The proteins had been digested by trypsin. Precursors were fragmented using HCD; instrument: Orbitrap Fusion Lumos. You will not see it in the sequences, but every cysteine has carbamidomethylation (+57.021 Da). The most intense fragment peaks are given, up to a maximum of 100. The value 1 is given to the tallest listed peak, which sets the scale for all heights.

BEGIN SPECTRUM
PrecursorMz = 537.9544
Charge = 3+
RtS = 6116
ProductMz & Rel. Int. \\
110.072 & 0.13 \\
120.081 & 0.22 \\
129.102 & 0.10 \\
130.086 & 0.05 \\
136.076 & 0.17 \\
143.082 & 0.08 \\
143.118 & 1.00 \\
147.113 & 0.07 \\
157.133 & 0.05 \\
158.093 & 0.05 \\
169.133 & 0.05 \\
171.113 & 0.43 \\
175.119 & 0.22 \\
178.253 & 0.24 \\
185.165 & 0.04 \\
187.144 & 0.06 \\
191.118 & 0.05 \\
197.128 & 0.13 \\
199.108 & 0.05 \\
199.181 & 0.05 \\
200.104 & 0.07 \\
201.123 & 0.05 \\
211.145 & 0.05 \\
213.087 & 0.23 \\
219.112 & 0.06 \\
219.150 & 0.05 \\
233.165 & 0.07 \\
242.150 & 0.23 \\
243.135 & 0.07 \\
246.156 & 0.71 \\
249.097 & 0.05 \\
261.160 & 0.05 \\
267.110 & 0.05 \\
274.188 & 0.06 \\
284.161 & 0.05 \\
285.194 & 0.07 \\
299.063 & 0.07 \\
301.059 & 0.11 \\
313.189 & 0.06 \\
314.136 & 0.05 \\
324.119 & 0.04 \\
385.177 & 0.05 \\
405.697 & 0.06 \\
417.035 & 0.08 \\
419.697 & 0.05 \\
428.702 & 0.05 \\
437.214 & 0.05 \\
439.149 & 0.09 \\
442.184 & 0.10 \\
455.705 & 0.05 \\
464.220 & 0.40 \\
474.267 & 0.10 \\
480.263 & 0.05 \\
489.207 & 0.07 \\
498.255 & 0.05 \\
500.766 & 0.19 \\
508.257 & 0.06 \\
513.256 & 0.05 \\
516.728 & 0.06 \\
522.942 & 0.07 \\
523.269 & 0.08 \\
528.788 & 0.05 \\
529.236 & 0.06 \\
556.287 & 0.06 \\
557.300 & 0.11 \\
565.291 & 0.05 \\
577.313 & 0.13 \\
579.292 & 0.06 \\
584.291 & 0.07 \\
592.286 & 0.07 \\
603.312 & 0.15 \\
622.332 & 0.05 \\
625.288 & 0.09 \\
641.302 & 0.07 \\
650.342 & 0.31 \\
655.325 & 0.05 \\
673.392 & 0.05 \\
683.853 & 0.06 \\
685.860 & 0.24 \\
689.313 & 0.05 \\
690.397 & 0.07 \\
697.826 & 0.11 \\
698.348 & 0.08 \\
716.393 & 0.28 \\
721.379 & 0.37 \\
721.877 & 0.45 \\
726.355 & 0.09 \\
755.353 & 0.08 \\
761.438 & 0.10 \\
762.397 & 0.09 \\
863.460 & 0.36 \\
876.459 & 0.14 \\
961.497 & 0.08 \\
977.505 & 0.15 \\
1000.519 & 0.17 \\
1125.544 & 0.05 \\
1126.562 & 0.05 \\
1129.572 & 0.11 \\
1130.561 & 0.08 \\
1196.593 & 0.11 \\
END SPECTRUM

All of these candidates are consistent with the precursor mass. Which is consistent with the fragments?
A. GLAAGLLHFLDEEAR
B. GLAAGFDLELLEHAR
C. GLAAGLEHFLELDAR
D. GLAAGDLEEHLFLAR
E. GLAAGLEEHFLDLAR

Candidate C: GLAAGLEHFLELDAR.

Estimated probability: 99%
Identified fragments:
* 175.119 = y_1
* 246.156 = y_2
* 474.267 = y_4
* 603.312 = y_5
* 716.393 = y_6
* 863.460 = y_7
* 1000.519 = y_8
* 500.766 = y_8 2+
* 1129.572 = y_9
* 565.291 = y_9 2+
* 650.342 = y_11 2+
* 685.860 = y_12 2+
* 721.379 = y_13 2+
* 171.113 = b_2
* 242.150 = b_3
* 313.189 = b_4
* 683.853 = b_13 2+
* 158.093 = y_1-NH3
* 556.287 = y_9-H2O 2+
* 143.118 = a_2
* 285.194 = a_4
* 143.082 = int AA
* 200.104 = int AAG
* 233.165 = int FL-CO
* 243.135 = int LE
* 249.097 = int EH-H2O
* 261.160 = int FL
* 267.110 = int EH
* 437.214 = int GLEH
* 110.072 = imm(H)
* 120.081 = imm(F)
* 721.877 = y_13 2+ M+1